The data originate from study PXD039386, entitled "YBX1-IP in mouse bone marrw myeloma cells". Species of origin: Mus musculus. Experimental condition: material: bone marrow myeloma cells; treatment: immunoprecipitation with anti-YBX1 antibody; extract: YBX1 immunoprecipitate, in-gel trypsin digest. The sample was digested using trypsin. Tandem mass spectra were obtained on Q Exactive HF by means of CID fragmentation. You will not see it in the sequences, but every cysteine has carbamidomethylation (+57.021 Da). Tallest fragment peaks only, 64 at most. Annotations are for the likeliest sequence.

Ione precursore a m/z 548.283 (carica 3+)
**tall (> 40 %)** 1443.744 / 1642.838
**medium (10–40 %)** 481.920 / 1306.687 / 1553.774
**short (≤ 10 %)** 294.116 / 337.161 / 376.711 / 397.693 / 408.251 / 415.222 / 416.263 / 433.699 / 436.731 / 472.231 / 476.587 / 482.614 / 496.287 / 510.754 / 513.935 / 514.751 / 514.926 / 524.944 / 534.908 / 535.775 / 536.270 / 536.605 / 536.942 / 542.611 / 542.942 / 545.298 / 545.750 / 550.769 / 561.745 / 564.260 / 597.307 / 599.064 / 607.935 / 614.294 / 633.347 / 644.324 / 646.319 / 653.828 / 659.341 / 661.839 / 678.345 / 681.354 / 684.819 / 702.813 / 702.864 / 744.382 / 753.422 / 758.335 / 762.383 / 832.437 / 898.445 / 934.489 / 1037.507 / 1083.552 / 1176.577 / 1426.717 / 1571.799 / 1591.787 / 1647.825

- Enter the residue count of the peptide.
  Its length is 13 residues.

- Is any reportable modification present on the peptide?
  No modification to report.

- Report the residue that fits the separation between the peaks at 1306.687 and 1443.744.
  Spacing 137.057 -> histidine (H), residue mass 137.059.

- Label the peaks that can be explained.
  b3 (337.161), y6-NH3++ (397.693), y3 (416.263), y11+++ (481.920), int IRPE (496.287), precursor-NH3+++ (542.611), y4 (545.298), y9++ (597.307), b10++ (614.294), b7 (832.437), y8 (1037.507), y9-NH3 (1176.577), y10 (1306.687), y11-NH3 (1426.717), y11 (1443.744), y12-H2O (1553.774), y12 (1571.799), precursor (1642.838)

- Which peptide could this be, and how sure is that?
  AQHIRPEEHEQLR 0.99